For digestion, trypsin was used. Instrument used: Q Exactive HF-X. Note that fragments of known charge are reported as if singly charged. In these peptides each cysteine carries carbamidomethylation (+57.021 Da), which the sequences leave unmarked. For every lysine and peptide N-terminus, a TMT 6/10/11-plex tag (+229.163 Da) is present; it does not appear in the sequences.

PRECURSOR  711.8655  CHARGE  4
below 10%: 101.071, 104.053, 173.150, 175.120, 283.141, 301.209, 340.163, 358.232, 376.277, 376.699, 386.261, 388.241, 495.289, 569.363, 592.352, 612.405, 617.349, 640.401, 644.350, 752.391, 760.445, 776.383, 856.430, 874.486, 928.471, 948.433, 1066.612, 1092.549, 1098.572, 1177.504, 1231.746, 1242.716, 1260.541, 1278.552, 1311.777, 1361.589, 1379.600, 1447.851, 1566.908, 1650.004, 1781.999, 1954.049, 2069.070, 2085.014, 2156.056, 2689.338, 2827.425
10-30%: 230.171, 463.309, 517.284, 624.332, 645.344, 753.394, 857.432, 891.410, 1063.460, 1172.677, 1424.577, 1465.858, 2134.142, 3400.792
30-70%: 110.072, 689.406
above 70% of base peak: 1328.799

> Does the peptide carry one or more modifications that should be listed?
Nope.

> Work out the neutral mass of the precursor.
The m/z less the proton mass (1.00728), all multiplied by 4, is 2843.433 Da.

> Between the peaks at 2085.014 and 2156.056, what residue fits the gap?
The gap equals 71.042 and corresponds to alanine (A), which has a residue mass of 71.037.

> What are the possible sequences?
ASEQMDGDNTTHPKNAPESK [0.99]

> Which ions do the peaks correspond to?
y8 1328.799
y4 689.406
immonium H 110.072
b4 645.344
tag ion 230.171
y9 1465.858
b3 517.284
b6 891.410
b8 1063.460
y2 463.309
y7 1231.746
internal PKNA 640.401
b5 776.383
internal PKN 569.363
y10 1566.908
y6 874.486
y5 760.445
y9-H2O 1447.851
b10-H2O 1260.541
immonium M 104.053
b1 301.209
b9 1177.504
y8-NH3 1311.777
y1 376.277
b11-H2O 1361.589
y12 1781.999
b10 1278.552
y14 1954.049
immonium Q 101.071
b2 388.241
internal NAP 283.141
b15 2085.014
b11 1379.600
a4 617.349
internal TTH 340.163
y3 592.352
b7 948.433
b16 2156.056
y15 2069.070